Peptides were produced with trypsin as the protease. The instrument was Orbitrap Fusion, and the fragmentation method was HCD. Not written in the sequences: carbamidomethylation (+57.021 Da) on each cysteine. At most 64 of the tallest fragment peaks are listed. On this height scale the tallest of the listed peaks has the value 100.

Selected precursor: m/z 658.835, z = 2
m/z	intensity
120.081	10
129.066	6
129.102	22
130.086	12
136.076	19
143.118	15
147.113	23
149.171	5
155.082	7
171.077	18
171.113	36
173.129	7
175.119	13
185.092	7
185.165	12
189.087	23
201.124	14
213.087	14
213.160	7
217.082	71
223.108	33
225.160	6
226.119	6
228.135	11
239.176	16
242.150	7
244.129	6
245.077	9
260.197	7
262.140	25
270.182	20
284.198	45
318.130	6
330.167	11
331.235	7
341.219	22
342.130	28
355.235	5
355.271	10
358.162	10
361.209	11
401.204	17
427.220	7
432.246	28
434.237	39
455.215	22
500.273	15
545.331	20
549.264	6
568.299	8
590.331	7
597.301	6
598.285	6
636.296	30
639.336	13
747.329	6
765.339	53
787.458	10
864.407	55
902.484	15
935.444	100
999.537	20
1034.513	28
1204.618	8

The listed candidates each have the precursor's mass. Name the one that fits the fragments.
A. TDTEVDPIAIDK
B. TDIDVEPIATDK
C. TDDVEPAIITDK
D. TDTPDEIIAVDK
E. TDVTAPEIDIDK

Answer: D
Count the b and y ions that match: 6 for A, 4 for B, 3 for C, 11 for D and 3 for E.

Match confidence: 99%
Peak assignments:
129.102  y_1-H2O+
130.086  y_1-NH3+
147.113  y_1+
189.087  a_2+
217.082  b_2+
244.129  y_2-H2O+
262.140  y_2+
284.198  int(IAV)
318.130  b_3+
342.130  int(PDE)
358.162  int(DEI)
361.209  y_3+
432.246  y_4+
455.215  int(PDEI)
500.273  y_9++
545.331  y_5+
568.299  int(PDEII)
639.336  int(PDEIIA)
787.458  y_7+
902.484  y_8+
999.537  y_9+